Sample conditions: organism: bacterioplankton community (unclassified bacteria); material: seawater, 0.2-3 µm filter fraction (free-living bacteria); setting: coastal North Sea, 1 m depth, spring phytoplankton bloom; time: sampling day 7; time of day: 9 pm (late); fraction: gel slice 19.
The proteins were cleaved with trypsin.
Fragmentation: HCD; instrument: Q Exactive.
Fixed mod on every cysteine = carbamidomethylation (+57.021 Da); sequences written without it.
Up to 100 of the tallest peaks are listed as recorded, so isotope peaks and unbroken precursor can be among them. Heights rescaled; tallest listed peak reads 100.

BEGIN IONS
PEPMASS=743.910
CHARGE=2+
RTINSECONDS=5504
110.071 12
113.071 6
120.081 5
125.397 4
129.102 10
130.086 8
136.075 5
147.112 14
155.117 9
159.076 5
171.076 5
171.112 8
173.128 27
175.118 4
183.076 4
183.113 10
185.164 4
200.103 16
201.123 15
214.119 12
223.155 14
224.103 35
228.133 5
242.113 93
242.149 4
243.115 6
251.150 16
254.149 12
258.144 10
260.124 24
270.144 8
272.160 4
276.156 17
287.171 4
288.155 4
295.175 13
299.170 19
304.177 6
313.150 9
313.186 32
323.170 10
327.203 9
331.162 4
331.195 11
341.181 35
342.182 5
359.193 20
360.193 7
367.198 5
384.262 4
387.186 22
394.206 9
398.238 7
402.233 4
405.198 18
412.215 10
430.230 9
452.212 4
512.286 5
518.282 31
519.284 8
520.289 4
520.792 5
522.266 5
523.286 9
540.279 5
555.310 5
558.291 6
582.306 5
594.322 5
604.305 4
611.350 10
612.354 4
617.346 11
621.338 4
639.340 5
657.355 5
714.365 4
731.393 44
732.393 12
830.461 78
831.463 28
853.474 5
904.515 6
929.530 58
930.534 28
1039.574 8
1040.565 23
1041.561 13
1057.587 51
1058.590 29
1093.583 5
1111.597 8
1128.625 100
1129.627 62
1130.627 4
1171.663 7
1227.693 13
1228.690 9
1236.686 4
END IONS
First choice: ASTVAQVVNVLEEK
How sure: 99%
Alternatives: none in contention
Modified residues: none
Formula: C64H111N17O23
Matched intensity: 80%
Backbone bonds with an ion: 12 of 13
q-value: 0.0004
Neutral mass: 1485.805 Da
Residues whose order the peaks leave open: A1-S2
Peak identities: 129.102 y_1-H2O; 130.086 y_1-NH3; 147.112 y_1; 159.076 b_2; 171.112 int VA; 173.128 int TV-CO; 183.113 int TV-H2O; 200.103 int AQ; 201.123 int TV; 214.119 int VN; 228.133 int QV; 242.113 b_3-H2O; 243.115 b_3-H2O 13C; 254.149 int TVA-H2O; 258.144 y_2-H2O; 260.124 b_3; 270.144 int STV-H2O; 272.160 int TVA; 276.156 y_2; 288.155 int STV; 299.170 int VAQ; 313.186 int VVN; 327.203 int QVV; 331.195 a_4; 341.181 b_4-H2O; 342.182 b_4-H2O 13C; 359.193 b_4; 360.193 b_4 13C; 387.186 y_3-H2O; 398.238 int VAQV; 402.233 a_5; 405.198 y_3; 412.215 b_5-H2O; 430.230 b_5; 518.282 y_4; 519.284 y_4 13C; 520.289 y_4 13C2; 540.279 b_6-H2O; 558.291 b_6; 617.346 y_5; 639.340 b_7-H2O; 657.355 b_7; 714.365 y_6-NH3; 731.393 y_6; 732.393 y_6 13C; 830.461 y_7; 831.463 y_7 13C; 929.530 y_8; 930.534 y_8 13C; 1039.574 y_9-H2O; 1040.565 y_9-NH3; 1041.561 y_9-NH3 13C; 1057.587 y_9; 1058.590 y_9 13C; 1111.597 y_10-NH3; 1128.625 y_10; 1129.627 y_10 13C; 1130.627 y_10 13C2; 1227.693 y_11; 1228.690 y_11 13C